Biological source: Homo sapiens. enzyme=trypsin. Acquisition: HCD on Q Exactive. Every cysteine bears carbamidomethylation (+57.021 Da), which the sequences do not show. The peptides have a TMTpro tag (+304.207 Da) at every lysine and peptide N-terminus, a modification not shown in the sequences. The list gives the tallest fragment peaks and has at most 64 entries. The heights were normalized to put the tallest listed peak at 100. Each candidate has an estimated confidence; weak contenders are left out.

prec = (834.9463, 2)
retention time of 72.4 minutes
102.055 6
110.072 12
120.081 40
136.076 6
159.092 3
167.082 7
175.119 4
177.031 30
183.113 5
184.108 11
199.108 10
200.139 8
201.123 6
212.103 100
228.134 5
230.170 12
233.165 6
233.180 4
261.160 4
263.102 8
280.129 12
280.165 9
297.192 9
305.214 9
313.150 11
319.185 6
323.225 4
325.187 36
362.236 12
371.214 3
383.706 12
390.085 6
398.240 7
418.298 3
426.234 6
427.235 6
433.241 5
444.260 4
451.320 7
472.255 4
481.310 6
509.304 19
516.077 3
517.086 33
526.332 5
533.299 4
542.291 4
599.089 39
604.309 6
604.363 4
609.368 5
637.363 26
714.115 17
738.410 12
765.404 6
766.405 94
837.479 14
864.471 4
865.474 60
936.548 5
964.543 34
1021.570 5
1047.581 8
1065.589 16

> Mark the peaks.
280.129 -> y2 +FN, 604.309 -> y5 +PNI, 362.236 -> b1 +G, 509.304 -> b2 +F, 637.363 -> b3 +Q, 766.405 -> b4 +E, 865.474 -> b5 +V, 964.543 -> b6 +V, 1065.589 -> b7 +T, 263.102 -> y2-17, 1047.581 -> b7-18, 481.310 -> a2, 609.368 -> a3, 738.410 -> a4, 837.479 -> a5, 936.548 -> a6, 313.150 -> internal TPN, 325.187 -> internal PNI, 426.234 -> internal TPNI, 472.255 -> internal PNIF, 102.055 -> imm. E, 120.081 -> imm. F, 305.214 -> cleaved tag

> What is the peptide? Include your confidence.
GFQEVVTPNIFN
Estimated probability: 0.99

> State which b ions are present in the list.
b1, b2, b3, b4, b5, b6 and b7.

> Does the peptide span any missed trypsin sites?
None present.